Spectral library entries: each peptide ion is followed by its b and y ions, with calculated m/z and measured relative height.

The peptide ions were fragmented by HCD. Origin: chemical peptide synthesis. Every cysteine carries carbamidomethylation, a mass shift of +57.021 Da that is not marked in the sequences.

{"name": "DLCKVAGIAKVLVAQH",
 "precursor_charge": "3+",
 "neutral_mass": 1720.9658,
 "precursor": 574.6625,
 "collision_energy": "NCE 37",
 "mzs": [156.077, 229.118, 284.135, 355.172, 372.689, 389.149, 397.748, 433.266, 454.241, 517.244, 553.838, 567.325, 578.331, 603.372, 616.312, 666.393, 667.419, 687.349, 744.371, 747.435, 794.488, 857.455, 865.525, 928.492, 1106.668],
 "intensities": [100, 10, 7, 19, 1, 10, 3, 2, 17, 2, 2, 24, 3, 4, 10, 15, 9, 7, 10, 2, 6, 8, 5, 10, 2],
 "ann": ["y1", "b2", "y2", "y3", "b7++", "b3", "y7++", "y8++", "y4", "b4", "y11++", "y5", "b11++", "y12++", "b5", "y6", "y13++", "b6", "b7", "y14++", "y7", "b8", "y8", "b9", "y11"]}

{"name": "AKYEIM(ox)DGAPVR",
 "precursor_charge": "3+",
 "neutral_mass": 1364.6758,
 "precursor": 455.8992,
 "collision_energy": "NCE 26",
 "mzs": [175.119, 186.124, 200.139, 274.187, 303.168, 363.203, 371.240, 376.686, 381.184, 434.199, 437.726, 442.277, 462.710, 492.245, 499.299, 583.779, 605.329, 614.326, 647.827, 752.365, 761.361, 874.445, 924.413, 995.450],
 "intensities": [12, 26, 12, 5, 2, 3, 100, 6, 11, 7, 5, 19, 6, 10, 30, 3, 22, 42, 5, 2, 5, 1, 8, 2],
 "ann": ["y1", "y3++", "b2", "y2", "b5++", "b3", "y3", "b6++", "y7++", "b7++", "y8++", "y4", "b8++", "b4", "y5", "y10++", "b5", "y6", "y11++", "b6", "y7", "y8", "b8", "b9"]}

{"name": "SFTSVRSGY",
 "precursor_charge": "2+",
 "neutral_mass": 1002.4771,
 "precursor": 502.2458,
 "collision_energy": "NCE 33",
 "mzs": [182.081, 235.108, 239.103, 336.155, 482.236, 581.304, 668.336, 678.357, 769.384, 822.410, 916.452],
 "intensities": [6, 22, 2, 4, 10, 17, 45, 1, 100, 1, 1],
 "ann": ["y1", "b2", "y2", "b3", "y4", "y5", "y6", "b6", "y7", "b8", "y8"]}